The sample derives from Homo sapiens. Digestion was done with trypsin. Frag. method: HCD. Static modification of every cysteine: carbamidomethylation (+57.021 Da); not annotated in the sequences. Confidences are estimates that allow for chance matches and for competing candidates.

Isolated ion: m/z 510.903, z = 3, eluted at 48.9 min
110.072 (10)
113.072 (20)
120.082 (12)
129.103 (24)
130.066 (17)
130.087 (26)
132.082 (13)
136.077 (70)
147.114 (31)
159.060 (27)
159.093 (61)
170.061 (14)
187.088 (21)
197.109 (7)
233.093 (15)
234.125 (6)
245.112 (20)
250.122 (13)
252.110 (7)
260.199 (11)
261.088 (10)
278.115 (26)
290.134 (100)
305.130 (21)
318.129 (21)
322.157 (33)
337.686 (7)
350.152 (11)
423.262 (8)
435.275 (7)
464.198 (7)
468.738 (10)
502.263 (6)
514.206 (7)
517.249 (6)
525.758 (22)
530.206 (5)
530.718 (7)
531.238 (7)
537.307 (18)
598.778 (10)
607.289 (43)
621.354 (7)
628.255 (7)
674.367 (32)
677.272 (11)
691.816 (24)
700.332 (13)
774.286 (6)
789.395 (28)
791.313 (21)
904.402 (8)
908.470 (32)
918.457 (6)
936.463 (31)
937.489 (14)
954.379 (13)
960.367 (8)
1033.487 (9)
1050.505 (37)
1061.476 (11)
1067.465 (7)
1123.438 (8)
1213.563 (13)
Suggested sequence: MWYNFDHNYLK (0.99)
Molecular formula: C73H95N17O18S
Matched intensity: 68%
Backbone bonds with an ion: 10 of 10
Protein match: Sodium/hydrogen exchanger 6 (SLC9A6, Q92581)
Stretches of unproven order: none
Ions assigned:
* 290.13 = a2
* 136.08 = imm. Y
* 159.09 = imm. W
* 607.29 = y9++
* 1050.51 = y8
* 322.16 = internal-WY-CO
* 674.37 = y5
* 147.11 = y1
* 936.46 = y7
* 789.40 = y6
* 278.12 = internal-YN
* 130.09 = y1-NH3
* 691.82 = y10-NH3++
* 129.10 = y1-H2O
* 525.76 = y8++
* 318.13 = b2
* 537.31 = y4
* 1213.56 = y9
* 250.12 = internal-YN-CO
* 700.33 = y10++
* 120.08 = imm. F
* 260.20 = y2
* 350.15 = internal-WY
* 110.07 = imm. H
* 468.74 = y7++
* 598.78 = y9-NH3++
* 1033.49 = y8-NH3
* 423.26 = y3
* 514.21 = internal-NFDH
* 252.11 = internal-HN
* 337.69 = y5++
* 464.20 = internal-WYN
* 918.46 = y7-H2O
* 517.25 = y8-NH3++
* 530.21 = internal-DHNY